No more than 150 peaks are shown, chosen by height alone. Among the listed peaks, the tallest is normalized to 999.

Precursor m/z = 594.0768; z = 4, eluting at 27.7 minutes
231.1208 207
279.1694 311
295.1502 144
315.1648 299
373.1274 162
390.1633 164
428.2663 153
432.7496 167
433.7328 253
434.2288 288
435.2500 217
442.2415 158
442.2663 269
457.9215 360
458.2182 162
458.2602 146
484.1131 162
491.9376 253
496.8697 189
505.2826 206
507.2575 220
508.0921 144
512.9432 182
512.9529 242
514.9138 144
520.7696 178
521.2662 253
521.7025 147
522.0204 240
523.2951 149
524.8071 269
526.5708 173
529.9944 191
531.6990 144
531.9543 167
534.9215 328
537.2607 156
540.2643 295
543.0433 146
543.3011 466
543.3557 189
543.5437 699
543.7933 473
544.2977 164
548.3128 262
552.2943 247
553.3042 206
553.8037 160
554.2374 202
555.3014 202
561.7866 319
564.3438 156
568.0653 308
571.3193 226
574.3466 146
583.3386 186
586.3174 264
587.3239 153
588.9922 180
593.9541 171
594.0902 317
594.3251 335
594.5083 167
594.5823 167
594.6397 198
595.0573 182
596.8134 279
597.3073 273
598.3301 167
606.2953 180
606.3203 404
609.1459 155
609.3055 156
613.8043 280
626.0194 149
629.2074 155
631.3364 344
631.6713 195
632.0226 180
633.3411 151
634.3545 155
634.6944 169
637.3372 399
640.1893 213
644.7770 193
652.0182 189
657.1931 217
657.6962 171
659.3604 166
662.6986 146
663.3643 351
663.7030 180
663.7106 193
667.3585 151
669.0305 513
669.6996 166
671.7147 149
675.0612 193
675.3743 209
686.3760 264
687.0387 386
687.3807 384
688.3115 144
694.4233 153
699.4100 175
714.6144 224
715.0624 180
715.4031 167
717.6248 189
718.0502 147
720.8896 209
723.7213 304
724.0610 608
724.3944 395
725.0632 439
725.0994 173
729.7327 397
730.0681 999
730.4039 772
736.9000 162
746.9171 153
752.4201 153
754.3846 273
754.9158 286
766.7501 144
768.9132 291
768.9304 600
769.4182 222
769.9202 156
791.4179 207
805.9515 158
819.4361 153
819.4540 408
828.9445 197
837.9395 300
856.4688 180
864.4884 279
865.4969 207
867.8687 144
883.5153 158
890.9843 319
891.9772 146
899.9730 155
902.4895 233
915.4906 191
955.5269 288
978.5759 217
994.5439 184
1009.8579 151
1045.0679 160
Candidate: SVQASVKHPYEVAIKEEAKLF (good)
Chemical formula: C109H173N27O32
Calculated monoisotopic mass: 2372.2740 Da
Precursor mass error: +1.7 ppm
Cleavages seen: 10 of 20
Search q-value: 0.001
Taxon: Mus musculus
Neutral mass: 2372.278 Da
Residues the ladder does not order: S1-V2, V6-H8, P9-E11, A13-I14, E16-K19, L20-F21
Peak identities:
y19(3+) iso1: 730.0681
y19(3+) iso2: 730.4039
b15(2+): 819.4540
y19(3+): 729.7327
y18(3+): 687.0387
y17(3+): 663.3643
y2: 279.1694
b3: 315.1648
y13(2+): 768.9132
b11(2+): 613.8043
y7: 864.4884
y9(2+): 524.8071
y13(3+): 512.9529
y13(2+) iso1: 769.4182
y7 iso1: 865.4969
y14-NH3(2+): 828.9445
y17(2+): 994.5439
y17(3+) iso1: 663.7030
y16(3+) iso1: 634.6944
y7(2+): 432.7496
y13(2+) iso2: 769.9202
y16(3+): 634.3545
y10(2+): 574.3466

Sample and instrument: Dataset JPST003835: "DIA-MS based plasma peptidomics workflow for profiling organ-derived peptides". This one is from Mus musculus. Sample conditions: material: kidney; extract: endogenous peptide extract. The experiment did not involve protease digestion of the sample. Run on timsTOF HT.